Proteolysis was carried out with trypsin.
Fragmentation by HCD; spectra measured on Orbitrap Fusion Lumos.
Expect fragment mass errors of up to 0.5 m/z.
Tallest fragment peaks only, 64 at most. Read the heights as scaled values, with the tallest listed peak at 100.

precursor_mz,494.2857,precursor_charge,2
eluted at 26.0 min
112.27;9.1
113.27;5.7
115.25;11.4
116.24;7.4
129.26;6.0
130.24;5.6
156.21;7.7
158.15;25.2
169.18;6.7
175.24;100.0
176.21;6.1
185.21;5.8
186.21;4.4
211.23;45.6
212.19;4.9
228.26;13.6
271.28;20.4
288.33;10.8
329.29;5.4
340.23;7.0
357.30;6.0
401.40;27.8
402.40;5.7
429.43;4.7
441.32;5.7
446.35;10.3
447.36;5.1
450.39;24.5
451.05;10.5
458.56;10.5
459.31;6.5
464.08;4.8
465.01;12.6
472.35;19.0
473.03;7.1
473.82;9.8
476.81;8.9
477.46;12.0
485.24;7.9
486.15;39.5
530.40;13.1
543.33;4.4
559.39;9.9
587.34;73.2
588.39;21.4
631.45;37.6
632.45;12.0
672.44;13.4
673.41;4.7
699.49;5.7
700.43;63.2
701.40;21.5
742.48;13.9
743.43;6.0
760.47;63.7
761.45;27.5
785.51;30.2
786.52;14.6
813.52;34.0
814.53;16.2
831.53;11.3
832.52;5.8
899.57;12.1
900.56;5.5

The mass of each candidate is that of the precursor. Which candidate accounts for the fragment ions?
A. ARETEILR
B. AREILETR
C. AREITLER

Choice A, ARETEILR. A count of matched b and y ions gives 12 for A, 7 for B and 7 for C.

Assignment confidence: very high, 99%
Fragment ions: 175.24 = y1 | 587.34 = b5 | 760.47 = y6 | 700.43 = b6 | 211.23 = b2-NH3 | 486.15 = p-NH3^2 | 631.45 = y5 | 813.52 = b7 | 401.40 = y3 | 761.45 = y6+i | 158.15 = y1-NH3 | 701.40 = b6+i | 588.39 = b5+i | 271.28 = y2-NH3 | 814.53 = b7+i | 742.48 = y6-H2O | 228.26 = b2 | 672.44 = a6 | 530.40 = y4 | 899.57 = y7-NH3 | 632.45 = y5+i | 288.33 = y2 | 559.39 = a5 | 340.23 = b3-NH3 | 357.30 = b3 | 402.40 = y3+i | 441.32 = b4-NH3 | 900.56 = y7-NH3+i | 329.29 = a3